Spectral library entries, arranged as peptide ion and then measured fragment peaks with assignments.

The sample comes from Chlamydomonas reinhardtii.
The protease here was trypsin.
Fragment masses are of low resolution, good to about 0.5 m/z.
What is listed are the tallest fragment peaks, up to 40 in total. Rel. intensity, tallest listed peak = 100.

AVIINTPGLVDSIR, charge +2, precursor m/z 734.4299
284.14 15 b3
369.32 5 a4
397.20 12 b4
490.23 12 y4
499.24 6
511.26 7 b5
584.10 16
589.39 9 y5
592.95 16 y11(2+)
594.35 12 b6-H2O
595.36 14 b6-NH3
612.36 29 b6
613.37 6 b6 13C
634.86 17
640.68 16
649.51 29 y12(2+)
672.29 27
703.38 8
704.30 9
705.34 5
706.66 9
707.55 19
716.11 69
717.01 42
725.18 100 prec-H2O(2+)
725.92 64
856.47 87 y8
857.52 33 y8 13C
888.04 7
957.55 29 y9
958.53 11 y9 13C
978.58 7 b10
1007.73 7
1053.58 9 y10-H2O
1054.55 10 y10-NH3
1071.60 44 y10
1072.56 19 y10 13C
1105.50 6
1184.67 15 y11
1185.64 8 y11 13C
ID confidence: almost certain

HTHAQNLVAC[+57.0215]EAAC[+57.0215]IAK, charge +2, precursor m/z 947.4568
491.20 9 y4
619.94 9
633.34 8 y6
667.10 8
702.56 31 b13(2+)
736.91 15
763.47 24
764.34 9
774.32 11 a7
782.53 19 b14(2+)
783.57 16
784.43 13
785.54 10
802.40 12 b7
828.62 100 y15(2+)
829.50 21
839.00 14 b15(2+)
874.59 22 b16(2+)
875.37 8
879.22 19 y16(2+)
894.13 11
901.37 22 b8
908.06 27
909.00 11
912.20 25
916.61 11
922.22 12 y8
929.29 9
930.25 66
938.63 70 prec-H2O(2+)
939.44 13
993.47 26 y9
994.42 16 y9 13C
1092.47 19 y10
1093.47 11 y10 13C
1319.58 13 y12
1447.71 11 y13
1448.75 10 y13 13C
1518.75 12 y14
1519.79 12 y14 13C
ID confidence: almost certain

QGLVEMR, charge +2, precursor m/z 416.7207
175.16 1
282.20 1
299.19 2 b3
306.17 8 y2
324.18 2
353.17 8 y6(2+)
354.27 2
362.98 1
380.58 2
381.23 8 b4-NH3
382.27 2 b4-NH3 13C
390.28 1
394.73 1
398.07 2
399.04 3
402.98 1
404.42 1
407.92 100 prec-H2O(2+)
410.34 1
435.18 18 y3
436.20 3 y3 13C
476.51 2
510.21 3 b5-NH3
527.31 1
534.29 5 y4
535.26 1 y4 13C
544.15 1
647.42 1
ID confidence: almost certain

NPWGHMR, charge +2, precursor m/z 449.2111
335.01 4
343.76 14 y5(2+)
383.42 4
391.34 3
392.36 25 y6(2+)
395.77 4
398.19 4 b3
402.94 2
410.52 3
411.39 4
413.64 3
417.11 7
417.80 4
419.85 3
428.71 8
430.22 2
431.39 5
432.40 25
433.82 6
435.01 3
436.69 11
437.66 13
440.45 100 prec-H2O(2+)
441.30 21
442.48 11
443.24 7
474.43 3
483.25 3 y4-NH3
484.45 3
500.21 10 y4
501.20 3 y4 13C
504.66 3
519.89 4
550.66 4
559.67 3
560.43 3
572.59 3
593.42 4
686.32 7 y5
687.42 3 y5 13C
ID confidence: highly likely